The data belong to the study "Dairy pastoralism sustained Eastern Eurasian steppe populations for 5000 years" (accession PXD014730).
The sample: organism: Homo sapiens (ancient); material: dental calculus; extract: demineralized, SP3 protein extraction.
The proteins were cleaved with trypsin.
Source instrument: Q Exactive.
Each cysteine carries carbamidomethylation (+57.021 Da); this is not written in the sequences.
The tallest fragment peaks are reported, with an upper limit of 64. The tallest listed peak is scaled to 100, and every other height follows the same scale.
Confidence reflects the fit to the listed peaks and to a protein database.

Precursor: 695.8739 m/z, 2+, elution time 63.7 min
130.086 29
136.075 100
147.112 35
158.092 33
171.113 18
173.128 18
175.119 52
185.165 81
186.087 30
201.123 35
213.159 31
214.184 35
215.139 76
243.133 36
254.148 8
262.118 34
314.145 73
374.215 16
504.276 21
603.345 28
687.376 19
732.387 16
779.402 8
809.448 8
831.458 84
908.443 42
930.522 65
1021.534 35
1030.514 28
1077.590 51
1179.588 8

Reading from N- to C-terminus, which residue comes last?
Lysine, i.e. K.

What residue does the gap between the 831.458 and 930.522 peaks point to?
The gap amounts to 99.064; the matching residue is valine (V) at residue mass 99.068.

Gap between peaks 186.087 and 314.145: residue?
The peaks are 128.058 apart, matching glutamine (Q) with residue mass 128.059.

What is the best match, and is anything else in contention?
NAQFVDLVNATAK 99%

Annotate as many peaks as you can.
y1-NH3 = 130.09; y1 = 147.11; a2 = 158.09; int. LV-CO = 185.17; b2 = 186.09; y2-NH3 = 201.12; int. LV = 213.16; b3 = 314.15; y5 = 504.28; y6 = 603.35; y8 = 831.46; y9 = 930.52; y10 = 1077.59

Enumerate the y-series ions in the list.
y1, y5, y6, y8, y9 and y10.

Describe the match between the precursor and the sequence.
The mass error is +5.8 ppm, as the calculated m/z is 695.8699.